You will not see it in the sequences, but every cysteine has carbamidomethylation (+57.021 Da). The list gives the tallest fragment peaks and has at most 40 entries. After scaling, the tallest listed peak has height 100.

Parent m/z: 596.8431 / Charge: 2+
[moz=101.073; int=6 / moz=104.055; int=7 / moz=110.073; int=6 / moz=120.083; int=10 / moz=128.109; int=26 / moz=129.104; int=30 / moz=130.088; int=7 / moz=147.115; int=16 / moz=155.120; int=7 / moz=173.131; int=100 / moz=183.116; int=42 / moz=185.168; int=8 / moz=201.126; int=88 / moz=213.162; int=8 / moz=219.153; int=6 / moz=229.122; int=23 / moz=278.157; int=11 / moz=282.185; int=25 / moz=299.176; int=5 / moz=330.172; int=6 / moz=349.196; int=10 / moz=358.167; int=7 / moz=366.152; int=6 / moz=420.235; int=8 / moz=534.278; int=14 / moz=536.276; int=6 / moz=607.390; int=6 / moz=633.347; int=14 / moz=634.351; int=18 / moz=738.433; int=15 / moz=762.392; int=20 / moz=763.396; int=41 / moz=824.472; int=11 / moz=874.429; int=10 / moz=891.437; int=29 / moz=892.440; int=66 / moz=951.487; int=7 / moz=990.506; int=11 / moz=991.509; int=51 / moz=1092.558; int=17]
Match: no confident match

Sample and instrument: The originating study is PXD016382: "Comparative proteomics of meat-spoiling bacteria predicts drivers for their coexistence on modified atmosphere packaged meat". Conditions of this sample: material: bacterial cells; medium: meat simulation medium; time: exponential growth phase. Proteins were digested with trypsin. Run on Q Exactive HF-X, fragmented with HCD.